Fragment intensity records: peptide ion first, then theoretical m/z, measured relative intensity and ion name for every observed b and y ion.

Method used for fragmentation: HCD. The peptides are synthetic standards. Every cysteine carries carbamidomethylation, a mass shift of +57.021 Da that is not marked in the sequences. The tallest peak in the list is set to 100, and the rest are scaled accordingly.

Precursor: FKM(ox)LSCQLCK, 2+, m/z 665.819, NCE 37
147.113 33 y1
276.171 62 b2
307.143 100 y2
392.180 3 b6(2+)
420.228 36 y3
423.206 18 b3
456.209 4 b7(2+)
536.290 4 b4
548.286 12 y4
592.285 10 y9(2+)
623.322 3 b5
708.317 27 y5
795.349 67 y6
908.433 52 y7
911.411 7 b7
1055.468 26 y8

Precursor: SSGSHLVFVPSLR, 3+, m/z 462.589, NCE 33
175.071 5 b2
175.119 20 y1
236.648 25 y4(2+)
285.138 1 b6(2+)
288.203 6 y2
334.672 2 b7(2+)
375.235 18 y3
456.184 7 b5
472.288 100 y4
534.322 1 y9(2+)
569.268 15 b6
571.356 6 y5
606.348 2 y11(2+)
649.864 2 y12(2+)
668.336 25 b7
718.425 13 y6
815.405 20 b8
817.493 8 y7
930.577 4 y8

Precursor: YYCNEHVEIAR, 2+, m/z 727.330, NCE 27
175.119 5 y1
246.156 12 y2
327.134 11 b2
359.240 10 y3
487.165 12 b3
488.283 26 y4
564.267 100 y9(2+)
587.351 20 y5
645.798 58 y10(2+)
724.410 36 y6
730.250 4 b5
853.453 20 y7
867.309 5 b6
966.377 12 b7
967.496 34 y8
1095.420 13 b8
1127.526 50 y9
1208.504 6 b9

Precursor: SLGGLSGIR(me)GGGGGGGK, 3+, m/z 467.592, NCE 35
147.113 15 y1
201.123 19 b2
204.134 14 y2
258.145 4 b3
261.156 8 y3
315.166 4 b4
318.177 5 y4
358.694 1 y9(2+)
375.199 3 y5
432.220 2 y6
443.746 7 y11(2+)
487.262 25 y12(2+)
489.242 1 y7
543.804 7 y13(2+)
546.263 10 y8
572.315 18 y14(2+)
600.826 100 y15(2+)
716.380 4 y9
829.464 1 y10
886.485 11 y11
973.517 19 y12
1026.569 8 b12

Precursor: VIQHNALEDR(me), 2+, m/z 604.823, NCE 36
189.135 75 y1
213.160 17 b2
304.162 29 y2
341.218 4 b3
433.204 18 y3
434.717 51 y7(2+)
478.277 5 b4
498.746 10 y8(2+)
546.288 24 y4
555.289 10 y9(2+)
617.325 47 y5
731.368 100 y6
868.427 76 y7
996.486 41 y8

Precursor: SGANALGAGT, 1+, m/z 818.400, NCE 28
177.087 2 y2
216.098 3 b3
248.124 3 y3
305.146 9 y4
330.141 17 b4
401.178 63 b5
418.230 77 y5
489.267 27 y6
514.262 100 b6
571.283 42 b7
642.321 86 b8
699.342 49 b9